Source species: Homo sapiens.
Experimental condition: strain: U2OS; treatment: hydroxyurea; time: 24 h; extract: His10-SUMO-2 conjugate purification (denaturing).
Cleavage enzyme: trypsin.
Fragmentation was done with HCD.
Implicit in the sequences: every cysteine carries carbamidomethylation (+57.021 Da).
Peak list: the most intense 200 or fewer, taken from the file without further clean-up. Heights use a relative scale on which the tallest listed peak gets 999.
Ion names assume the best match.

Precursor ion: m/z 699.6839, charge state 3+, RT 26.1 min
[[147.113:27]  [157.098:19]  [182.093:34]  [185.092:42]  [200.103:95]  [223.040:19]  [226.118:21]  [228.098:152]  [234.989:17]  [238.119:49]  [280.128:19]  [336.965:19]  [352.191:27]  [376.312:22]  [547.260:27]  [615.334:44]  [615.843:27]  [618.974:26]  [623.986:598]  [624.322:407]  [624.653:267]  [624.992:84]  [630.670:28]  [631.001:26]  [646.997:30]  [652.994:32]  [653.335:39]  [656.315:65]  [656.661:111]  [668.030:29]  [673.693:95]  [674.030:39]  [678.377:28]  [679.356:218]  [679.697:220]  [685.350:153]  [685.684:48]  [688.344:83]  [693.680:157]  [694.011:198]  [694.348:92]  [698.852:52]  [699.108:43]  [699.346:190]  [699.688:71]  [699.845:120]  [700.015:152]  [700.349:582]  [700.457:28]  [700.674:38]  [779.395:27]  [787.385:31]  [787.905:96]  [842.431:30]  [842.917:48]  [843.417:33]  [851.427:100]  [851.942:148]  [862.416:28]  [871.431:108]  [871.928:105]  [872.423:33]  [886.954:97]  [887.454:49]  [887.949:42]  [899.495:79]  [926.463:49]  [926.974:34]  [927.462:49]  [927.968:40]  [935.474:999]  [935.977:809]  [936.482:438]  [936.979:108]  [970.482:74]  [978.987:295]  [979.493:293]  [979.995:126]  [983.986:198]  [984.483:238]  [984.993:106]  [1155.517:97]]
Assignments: 147.113 is y1, 157.098 is internal SP-CO, 185.092 is internal SP, 200.103 is a2, 228.098 is b2, 352.191 is y6++, 547.260 is b10-H2O++, 615.334 is y11++, 623.986 is y17+++, 624.322 is y17+++ 13C, 624.653 is y17+++ 13C2, 624.992 is y17+++ 13C3, 652.994 is y18+++, 653.335 is y18+++ 13C, 693.680 is precursor-H2O+++, 694.011 is precursor-H2O+++ 13C, 694.348 is precursor-H2O+++ 13C2, 842.431 is y15-H2O++, 842.917 is y15-NH3++, 843.417 is y15-NH3++ 13C, 851.427 is y15++, 886.954 is y16++, 887.454 is y16++ 13C, 887.949 is y16++ 13C2, 899.495 is y8, 926.463 is y17-H2O++, 935.474 is y17++, 935.977 is y17++ 13C, 936.482 is y17++ 13C2, 936.979 is y17++ 13C3, 970.482 is y18-NH3++, 978.987 is y18++, 979.493 is y18++ 13C, 979.995 is y18++ 13C2
Putative peptide: (carb)-PSPAQQTDRSSPVRPSSEK, firm, 99%
Modified residues: carbamylation on the N-terminus
Molecular formula: C85H141N29O33
Calculated mass: 2096.0247 Da
Mass error: +2.5 ppm
Intensity explained: 60%
Bond coverage: 8 of 18
From protein: Lysine-specific demethylase 5B (KDM5B, Q9UGL1)
Protein positions: 1374-1392
Order not shown by the fragments: Q5-D8, R9-S11, P12-V13, R14-E18